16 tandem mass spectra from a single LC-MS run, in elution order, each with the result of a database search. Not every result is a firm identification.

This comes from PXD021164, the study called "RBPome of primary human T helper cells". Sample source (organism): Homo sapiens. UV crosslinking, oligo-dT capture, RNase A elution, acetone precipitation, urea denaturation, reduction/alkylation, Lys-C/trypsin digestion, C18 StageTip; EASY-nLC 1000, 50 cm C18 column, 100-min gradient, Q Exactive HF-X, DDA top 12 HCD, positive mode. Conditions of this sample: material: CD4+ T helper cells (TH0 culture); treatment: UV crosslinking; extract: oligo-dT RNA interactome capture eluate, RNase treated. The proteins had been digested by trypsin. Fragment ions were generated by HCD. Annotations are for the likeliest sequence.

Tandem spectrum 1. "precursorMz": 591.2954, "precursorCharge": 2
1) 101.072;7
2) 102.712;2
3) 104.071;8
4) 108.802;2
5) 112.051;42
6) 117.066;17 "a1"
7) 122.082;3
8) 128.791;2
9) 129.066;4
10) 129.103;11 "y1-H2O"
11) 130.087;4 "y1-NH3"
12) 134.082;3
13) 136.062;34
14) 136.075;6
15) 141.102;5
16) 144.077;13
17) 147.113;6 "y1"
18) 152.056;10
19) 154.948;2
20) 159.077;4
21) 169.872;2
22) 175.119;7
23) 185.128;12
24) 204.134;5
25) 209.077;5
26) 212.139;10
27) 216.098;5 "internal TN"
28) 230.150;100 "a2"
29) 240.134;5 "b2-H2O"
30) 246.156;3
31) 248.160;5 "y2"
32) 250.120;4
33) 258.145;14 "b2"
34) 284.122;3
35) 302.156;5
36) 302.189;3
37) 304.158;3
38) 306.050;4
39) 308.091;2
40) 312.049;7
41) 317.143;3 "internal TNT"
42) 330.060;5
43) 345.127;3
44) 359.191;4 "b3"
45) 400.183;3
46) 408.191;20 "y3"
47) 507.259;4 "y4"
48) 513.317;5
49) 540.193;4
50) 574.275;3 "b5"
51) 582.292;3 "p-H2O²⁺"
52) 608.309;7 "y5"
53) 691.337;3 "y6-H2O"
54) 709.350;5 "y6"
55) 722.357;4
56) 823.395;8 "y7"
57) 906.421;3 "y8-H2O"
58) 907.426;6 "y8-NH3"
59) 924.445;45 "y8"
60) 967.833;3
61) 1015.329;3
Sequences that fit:
  [Carbamidomethyl]-SITNTTVC[Carbamidomethyl]TK	65%
  none of these	35%

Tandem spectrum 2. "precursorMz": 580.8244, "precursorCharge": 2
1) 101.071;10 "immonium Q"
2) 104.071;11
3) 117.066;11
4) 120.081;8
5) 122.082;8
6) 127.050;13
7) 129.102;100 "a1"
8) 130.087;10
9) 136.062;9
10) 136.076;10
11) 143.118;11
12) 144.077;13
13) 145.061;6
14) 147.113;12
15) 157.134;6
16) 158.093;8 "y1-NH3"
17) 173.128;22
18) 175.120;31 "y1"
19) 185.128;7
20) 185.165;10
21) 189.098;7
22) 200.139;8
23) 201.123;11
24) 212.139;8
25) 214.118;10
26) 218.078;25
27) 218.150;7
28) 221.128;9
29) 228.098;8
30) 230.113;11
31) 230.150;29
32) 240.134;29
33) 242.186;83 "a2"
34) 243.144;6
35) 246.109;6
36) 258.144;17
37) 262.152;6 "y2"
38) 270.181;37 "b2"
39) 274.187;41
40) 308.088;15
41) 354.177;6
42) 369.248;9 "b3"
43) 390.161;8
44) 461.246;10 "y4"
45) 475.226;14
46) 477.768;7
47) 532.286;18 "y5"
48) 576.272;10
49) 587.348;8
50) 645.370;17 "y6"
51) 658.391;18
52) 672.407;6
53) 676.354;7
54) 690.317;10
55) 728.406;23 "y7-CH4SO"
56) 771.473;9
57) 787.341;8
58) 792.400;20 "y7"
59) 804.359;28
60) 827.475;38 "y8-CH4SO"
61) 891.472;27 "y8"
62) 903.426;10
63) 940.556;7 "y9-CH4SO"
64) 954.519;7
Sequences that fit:
  [Carbamidomethyl]-VLVM[Oxidation]LAAQSR	60%
  none of these	40%

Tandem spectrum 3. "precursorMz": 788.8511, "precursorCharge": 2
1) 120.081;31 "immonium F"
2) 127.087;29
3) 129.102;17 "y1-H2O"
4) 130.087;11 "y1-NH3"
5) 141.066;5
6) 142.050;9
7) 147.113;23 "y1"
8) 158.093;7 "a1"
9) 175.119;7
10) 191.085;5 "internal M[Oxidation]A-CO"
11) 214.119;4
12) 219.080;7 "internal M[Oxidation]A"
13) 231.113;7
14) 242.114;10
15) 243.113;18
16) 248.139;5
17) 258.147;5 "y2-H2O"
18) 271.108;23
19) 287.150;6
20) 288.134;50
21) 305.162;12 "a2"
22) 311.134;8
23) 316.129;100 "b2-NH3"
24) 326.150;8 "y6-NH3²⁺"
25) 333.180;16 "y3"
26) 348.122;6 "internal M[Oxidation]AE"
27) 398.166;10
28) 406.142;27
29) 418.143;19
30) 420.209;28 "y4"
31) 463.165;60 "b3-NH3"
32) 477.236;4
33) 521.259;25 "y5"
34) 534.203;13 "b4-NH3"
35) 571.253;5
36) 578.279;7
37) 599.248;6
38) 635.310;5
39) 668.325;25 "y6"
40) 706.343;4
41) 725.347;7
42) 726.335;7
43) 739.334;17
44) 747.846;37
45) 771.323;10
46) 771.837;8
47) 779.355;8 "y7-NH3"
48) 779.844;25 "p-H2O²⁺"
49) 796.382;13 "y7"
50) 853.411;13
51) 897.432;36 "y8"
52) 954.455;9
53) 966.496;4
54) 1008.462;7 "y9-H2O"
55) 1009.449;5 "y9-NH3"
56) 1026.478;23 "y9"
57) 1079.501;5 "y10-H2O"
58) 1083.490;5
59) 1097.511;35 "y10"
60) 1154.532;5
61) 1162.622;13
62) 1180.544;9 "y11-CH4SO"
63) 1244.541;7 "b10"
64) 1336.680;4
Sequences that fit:
  [Carbamidomethyl]-QFM[Oxidation]AETQFTSGEK	55%
  none of these	45%

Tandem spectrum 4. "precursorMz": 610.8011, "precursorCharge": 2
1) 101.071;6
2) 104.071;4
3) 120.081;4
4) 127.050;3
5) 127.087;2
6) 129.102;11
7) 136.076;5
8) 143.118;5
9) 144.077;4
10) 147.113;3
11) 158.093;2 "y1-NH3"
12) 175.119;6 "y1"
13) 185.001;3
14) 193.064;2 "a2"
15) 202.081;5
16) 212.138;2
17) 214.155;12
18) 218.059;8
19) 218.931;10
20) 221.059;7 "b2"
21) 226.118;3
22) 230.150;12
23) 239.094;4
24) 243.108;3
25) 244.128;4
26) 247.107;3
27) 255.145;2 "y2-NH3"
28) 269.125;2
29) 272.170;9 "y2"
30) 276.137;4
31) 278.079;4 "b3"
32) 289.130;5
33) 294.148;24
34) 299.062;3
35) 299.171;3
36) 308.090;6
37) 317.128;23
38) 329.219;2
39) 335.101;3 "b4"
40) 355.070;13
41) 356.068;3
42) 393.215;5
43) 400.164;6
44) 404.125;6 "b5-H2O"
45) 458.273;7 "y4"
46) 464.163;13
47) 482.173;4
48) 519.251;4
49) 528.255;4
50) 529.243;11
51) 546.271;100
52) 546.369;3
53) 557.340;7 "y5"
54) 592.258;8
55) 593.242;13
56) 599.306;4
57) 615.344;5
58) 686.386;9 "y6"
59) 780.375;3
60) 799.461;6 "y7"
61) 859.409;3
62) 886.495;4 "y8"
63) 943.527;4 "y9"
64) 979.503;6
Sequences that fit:
  M[Dioxidation]GGGSIEVSVPR	85%
  none of these	15%
Error: +0.8 ppm

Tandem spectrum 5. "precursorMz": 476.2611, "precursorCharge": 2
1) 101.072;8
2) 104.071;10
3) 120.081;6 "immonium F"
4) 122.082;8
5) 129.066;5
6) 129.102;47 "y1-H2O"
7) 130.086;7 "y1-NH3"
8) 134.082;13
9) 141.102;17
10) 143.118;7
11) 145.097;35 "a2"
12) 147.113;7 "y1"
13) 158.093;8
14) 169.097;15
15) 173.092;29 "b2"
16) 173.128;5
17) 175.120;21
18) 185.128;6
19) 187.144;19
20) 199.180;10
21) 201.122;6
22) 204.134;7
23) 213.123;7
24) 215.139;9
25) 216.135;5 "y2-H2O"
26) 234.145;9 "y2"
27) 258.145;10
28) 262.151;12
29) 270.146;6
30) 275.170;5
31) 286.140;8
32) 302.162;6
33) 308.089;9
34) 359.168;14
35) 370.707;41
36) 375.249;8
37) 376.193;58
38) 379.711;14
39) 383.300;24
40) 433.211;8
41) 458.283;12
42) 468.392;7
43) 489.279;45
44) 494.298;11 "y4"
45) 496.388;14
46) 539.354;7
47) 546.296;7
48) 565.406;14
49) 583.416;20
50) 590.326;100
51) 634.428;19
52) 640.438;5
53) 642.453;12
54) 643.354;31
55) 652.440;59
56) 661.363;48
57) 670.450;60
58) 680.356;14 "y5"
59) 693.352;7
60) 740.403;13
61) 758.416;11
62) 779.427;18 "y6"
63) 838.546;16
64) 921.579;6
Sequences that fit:
  TAVE[Carbamidomethyl]FLSK	40%
  none of these	60%

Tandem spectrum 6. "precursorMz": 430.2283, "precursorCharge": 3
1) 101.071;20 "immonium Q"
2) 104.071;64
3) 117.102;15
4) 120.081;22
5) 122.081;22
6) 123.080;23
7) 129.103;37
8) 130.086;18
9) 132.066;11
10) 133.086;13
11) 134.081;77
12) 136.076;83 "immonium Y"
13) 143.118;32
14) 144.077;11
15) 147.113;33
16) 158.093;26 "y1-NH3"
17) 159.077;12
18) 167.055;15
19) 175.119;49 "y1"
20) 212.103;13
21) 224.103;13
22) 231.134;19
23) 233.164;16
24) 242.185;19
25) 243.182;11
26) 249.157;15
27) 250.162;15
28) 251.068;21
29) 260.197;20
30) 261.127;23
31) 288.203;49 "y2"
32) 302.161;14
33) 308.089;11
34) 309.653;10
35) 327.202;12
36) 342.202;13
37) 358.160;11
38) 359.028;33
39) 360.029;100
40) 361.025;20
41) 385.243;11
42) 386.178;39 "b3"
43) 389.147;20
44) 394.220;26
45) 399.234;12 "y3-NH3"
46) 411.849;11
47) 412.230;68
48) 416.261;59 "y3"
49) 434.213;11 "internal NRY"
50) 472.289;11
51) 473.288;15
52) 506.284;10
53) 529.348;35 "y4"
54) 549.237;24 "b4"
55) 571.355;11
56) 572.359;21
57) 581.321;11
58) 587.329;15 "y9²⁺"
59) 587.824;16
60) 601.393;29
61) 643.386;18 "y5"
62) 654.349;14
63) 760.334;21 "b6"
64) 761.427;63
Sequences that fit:
  N[Deamidated]NRYPNLQLR	85%
  NN[Deamidated]RYPNLQLR	15%
The fragments leave the site open.
Error: -4.1 ppm

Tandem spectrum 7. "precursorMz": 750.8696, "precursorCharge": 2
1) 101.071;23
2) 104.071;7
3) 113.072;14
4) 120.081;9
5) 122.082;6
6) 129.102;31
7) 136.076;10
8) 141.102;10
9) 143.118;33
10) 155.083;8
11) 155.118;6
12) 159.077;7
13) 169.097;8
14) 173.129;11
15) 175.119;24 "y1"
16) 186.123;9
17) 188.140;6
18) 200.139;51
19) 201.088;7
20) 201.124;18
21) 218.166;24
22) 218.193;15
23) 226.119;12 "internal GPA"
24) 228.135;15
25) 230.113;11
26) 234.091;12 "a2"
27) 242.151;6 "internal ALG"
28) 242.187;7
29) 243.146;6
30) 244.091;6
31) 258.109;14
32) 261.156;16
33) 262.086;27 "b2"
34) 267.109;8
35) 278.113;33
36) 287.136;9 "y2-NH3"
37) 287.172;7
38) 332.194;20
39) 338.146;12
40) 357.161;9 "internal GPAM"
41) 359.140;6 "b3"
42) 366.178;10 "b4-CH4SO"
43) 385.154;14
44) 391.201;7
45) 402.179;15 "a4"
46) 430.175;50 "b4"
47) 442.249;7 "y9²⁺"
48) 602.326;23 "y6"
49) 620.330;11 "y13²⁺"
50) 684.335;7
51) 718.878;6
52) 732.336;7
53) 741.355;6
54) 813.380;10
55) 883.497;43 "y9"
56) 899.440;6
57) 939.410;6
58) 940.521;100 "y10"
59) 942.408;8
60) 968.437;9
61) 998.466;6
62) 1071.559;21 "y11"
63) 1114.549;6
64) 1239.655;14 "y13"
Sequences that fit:
  [Carbamidomethyl]-M[Oxidation]GPAMGPALGAGIER	75%
  none of these	25%

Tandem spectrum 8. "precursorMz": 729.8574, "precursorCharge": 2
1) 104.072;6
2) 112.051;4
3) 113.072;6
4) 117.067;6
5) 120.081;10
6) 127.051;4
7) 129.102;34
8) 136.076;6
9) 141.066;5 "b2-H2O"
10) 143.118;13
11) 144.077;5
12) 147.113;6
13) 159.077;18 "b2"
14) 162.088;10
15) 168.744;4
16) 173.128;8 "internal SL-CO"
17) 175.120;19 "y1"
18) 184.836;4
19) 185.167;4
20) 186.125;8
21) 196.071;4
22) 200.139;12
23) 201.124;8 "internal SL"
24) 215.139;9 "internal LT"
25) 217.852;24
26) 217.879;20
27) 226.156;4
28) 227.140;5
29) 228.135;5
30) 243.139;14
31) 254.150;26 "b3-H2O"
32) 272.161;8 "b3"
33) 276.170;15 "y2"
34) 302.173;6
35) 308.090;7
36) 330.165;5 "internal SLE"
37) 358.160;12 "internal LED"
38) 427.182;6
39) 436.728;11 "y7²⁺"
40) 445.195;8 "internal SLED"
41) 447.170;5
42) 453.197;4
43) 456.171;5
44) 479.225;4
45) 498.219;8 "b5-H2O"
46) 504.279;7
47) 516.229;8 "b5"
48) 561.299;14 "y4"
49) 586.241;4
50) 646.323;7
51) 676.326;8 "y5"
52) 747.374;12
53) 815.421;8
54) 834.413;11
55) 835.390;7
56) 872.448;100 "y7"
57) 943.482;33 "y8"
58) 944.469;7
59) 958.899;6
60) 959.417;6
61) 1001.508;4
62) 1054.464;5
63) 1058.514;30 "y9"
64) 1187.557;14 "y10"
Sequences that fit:
  ASLEDAPVDD[Carbamidomethyl]LTR	50%
  ASLEDAPVD[Carbamidomethyl]DLTR	20%
  none of these	30%
The fragments leave the site open.

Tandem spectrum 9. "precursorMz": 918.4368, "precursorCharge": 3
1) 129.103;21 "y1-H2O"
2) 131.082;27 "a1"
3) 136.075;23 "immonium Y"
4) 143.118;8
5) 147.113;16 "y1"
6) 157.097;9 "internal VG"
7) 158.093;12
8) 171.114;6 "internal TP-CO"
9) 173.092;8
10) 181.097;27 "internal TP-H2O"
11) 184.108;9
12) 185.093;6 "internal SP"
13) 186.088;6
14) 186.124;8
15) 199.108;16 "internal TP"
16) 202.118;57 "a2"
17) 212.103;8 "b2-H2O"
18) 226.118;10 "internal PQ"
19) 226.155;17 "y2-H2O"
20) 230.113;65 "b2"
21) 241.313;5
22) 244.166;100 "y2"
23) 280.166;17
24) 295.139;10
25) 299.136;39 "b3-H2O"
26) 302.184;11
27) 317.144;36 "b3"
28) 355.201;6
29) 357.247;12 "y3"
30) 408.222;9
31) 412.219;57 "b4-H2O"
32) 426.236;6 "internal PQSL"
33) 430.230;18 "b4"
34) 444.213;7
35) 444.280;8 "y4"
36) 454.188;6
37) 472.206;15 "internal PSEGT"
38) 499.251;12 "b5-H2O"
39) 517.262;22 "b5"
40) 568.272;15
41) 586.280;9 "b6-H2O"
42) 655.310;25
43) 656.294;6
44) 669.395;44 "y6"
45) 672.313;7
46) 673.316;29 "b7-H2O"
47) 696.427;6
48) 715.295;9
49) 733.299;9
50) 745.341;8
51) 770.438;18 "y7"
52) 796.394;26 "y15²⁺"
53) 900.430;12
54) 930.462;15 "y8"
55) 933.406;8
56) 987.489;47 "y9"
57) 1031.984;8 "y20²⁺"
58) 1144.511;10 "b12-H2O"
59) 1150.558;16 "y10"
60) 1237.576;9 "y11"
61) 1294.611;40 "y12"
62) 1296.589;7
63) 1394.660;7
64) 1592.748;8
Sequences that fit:
  [Carbamidomethyl]-TASISSSPSEGTPTVGSYGC[Carbamidomethyl]TPQSLPK	75%
  none of these	25%

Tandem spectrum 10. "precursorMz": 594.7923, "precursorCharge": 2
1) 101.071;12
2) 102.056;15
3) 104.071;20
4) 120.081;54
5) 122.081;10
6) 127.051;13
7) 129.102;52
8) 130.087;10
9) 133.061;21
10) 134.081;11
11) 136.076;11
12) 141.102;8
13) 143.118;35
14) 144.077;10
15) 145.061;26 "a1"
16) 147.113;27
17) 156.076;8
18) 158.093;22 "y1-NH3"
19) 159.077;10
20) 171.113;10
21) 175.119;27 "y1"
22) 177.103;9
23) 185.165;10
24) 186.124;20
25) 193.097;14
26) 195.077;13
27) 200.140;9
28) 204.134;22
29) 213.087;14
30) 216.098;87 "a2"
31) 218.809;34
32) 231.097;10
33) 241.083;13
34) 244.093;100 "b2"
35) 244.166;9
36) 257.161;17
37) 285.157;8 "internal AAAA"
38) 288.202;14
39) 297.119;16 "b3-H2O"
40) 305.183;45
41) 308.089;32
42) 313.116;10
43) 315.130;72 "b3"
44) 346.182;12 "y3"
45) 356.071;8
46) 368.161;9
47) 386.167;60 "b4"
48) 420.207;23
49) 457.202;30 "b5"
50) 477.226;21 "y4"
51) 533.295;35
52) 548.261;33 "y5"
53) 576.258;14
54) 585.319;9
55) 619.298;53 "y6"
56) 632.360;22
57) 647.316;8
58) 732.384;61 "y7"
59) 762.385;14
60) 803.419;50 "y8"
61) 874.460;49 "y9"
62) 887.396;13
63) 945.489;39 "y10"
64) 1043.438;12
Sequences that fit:
  [Carbamidomethyl]-DAAAALAAMNGR	45%
  D[Carbamidomethyl]AAAALAAMNGR	25%
  none of these	30%
The fragments leave the site open.

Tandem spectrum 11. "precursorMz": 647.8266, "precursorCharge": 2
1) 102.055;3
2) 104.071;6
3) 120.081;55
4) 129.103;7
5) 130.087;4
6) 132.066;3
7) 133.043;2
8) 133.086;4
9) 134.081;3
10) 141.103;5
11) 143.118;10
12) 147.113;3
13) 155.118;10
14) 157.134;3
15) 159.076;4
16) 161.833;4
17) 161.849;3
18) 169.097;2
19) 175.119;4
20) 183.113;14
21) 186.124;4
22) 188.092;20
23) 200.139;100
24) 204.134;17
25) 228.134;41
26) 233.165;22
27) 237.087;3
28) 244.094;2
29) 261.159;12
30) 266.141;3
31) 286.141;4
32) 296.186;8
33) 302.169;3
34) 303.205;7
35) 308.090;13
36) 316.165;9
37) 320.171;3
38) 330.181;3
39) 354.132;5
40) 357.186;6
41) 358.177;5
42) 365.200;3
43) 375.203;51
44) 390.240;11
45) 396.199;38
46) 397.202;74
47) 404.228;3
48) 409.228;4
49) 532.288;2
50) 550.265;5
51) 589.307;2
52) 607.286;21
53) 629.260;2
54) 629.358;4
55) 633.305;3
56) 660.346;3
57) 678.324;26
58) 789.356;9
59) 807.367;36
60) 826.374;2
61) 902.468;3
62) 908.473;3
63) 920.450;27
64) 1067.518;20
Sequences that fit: unidentified

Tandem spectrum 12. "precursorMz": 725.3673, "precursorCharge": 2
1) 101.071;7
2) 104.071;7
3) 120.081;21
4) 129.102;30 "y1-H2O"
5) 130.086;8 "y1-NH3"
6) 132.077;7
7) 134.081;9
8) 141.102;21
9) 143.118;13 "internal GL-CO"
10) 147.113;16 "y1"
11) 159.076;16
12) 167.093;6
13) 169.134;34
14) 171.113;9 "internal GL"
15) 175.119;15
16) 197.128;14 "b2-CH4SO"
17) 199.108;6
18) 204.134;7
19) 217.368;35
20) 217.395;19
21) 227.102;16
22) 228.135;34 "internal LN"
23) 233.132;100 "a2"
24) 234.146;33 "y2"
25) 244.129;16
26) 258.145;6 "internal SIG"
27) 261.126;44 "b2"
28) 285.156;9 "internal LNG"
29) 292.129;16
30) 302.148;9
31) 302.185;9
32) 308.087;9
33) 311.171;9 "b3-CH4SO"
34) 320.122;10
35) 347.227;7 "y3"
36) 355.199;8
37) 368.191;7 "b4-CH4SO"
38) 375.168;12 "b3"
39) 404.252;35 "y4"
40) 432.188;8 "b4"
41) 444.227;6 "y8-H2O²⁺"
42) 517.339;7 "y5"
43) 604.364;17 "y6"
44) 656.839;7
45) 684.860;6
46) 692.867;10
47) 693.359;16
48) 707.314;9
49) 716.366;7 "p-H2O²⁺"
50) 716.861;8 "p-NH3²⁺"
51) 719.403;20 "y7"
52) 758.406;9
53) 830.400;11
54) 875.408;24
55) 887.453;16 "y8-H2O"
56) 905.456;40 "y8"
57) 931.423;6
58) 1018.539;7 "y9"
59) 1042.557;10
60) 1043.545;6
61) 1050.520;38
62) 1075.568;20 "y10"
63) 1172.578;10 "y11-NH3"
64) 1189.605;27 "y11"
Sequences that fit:
  M[Oxidation]LNGLE[Carbamidomethyl]DSIGLSK	60%
  M[Oxidation]LNGLED[Carbamidomethyl]SIGLSK	10%
  none of these	30%
The fragments leave the site open.

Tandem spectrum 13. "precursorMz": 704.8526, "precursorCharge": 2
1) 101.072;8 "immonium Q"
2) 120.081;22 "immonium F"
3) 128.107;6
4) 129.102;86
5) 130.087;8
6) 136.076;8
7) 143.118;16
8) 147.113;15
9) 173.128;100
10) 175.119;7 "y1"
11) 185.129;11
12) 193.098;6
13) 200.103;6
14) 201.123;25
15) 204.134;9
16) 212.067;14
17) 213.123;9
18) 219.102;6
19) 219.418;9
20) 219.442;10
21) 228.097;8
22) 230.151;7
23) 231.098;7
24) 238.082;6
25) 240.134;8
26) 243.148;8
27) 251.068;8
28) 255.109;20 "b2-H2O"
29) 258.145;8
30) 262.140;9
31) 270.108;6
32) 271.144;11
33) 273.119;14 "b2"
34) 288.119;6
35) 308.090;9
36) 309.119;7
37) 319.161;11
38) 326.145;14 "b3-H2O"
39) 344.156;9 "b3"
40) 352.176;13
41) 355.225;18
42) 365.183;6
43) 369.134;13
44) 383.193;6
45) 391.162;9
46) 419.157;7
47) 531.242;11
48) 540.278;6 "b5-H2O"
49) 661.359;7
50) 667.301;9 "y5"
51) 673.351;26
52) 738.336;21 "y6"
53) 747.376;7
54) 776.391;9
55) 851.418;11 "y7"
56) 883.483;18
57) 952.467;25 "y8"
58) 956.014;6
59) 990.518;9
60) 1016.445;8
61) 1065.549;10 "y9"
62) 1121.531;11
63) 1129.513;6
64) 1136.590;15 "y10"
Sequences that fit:
  [Carbamidomethyl]-NTALTLAC[Carbamidomethyl]FQGR	65%
  none of these	35%

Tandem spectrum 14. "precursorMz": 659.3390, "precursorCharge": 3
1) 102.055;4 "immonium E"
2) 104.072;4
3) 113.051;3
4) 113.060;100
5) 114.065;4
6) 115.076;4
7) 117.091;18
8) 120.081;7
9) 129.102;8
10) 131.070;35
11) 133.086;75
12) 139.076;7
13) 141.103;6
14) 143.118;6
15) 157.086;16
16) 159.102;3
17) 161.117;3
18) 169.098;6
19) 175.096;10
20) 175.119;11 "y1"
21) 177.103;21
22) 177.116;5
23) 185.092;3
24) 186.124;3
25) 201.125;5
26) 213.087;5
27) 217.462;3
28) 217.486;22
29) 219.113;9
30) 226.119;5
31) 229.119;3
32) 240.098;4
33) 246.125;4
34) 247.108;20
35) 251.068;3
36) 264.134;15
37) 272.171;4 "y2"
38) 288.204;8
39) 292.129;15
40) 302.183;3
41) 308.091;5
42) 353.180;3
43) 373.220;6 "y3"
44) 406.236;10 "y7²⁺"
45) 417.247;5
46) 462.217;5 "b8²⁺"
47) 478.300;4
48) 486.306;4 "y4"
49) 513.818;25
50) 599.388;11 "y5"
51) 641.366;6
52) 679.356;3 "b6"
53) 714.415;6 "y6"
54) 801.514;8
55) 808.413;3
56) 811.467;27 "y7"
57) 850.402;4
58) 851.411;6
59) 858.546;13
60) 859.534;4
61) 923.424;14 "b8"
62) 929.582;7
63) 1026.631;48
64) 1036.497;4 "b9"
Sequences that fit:
  ALNH[Carbamidomethyl]SVEDIEPDLLTPR	20%
  [Carbamidomethyl]-ALNHSVEDIEPDLLTPR	15%
  none of these	65%
The fragments leave the site open.

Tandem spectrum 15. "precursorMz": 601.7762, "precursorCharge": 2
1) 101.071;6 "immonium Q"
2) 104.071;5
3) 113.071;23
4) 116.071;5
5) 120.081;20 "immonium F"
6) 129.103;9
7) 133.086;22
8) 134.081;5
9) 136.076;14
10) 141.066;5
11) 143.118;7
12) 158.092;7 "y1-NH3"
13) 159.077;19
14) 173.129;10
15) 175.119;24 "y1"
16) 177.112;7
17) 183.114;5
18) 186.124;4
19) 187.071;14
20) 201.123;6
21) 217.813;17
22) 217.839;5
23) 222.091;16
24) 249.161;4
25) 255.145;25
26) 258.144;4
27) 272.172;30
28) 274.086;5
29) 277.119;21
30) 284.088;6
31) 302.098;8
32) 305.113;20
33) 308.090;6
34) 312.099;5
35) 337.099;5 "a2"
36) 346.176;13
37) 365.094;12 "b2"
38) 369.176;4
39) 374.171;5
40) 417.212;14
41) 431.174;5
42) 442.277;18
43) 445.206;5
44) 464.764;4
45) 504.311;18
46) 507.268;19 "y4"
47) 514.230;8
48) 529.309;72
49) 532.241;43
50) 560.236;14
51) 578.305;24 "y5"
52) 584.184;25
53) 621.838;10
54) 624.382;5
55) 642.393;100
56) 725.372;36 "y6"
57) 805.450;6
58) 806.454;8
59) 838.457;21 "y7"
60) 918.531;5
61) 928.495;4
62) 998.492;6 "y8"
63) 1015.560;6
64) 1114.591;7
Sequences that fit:
  [Carbamidomethyl]-M[Oxidation]C[Carbamidomethyl]LFAGFQR	90%
Error: +0.5 ppm

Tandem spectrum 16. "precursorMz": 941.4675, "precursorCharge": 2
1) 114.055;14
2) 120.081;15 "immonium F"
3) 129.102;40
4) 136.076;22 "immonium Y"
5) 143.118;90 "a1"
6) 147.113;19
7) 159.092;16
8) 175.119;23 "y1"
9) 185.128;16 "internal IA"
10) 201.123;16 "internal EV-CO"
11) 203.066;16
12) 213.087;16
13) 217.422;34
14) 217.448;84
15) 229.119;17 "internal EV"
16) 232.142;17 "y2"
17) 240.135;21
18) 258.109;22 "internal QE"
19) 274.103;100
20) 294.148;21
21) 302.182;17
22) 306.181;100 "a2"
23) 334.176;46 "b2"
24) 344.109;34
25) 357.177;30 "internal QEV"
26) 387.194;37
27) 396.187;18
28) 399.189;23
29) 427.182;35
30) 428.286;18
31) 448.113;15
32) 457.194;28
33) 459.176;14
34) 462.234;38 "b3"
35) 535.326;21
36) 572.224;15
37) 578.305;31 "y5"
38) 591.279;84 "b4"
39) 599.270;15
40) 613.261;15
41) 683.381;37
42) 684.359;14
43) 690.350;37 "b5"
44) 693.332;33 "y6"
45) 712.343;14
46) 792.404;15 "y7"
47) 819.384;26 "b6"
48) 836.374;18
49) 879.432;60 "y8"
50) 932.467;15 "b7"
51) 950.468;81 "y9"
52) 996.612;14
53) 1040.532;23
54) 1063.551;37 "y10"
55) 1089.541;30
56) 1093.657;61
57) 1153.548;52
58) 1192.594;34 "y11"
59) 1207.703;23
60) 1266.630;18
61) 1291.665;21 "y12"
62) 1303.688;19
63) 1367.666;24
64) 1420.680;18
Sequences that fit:
  [Carbamidomethyl]-LYQEVEIASVDAFQGR	75%
  none of these	25%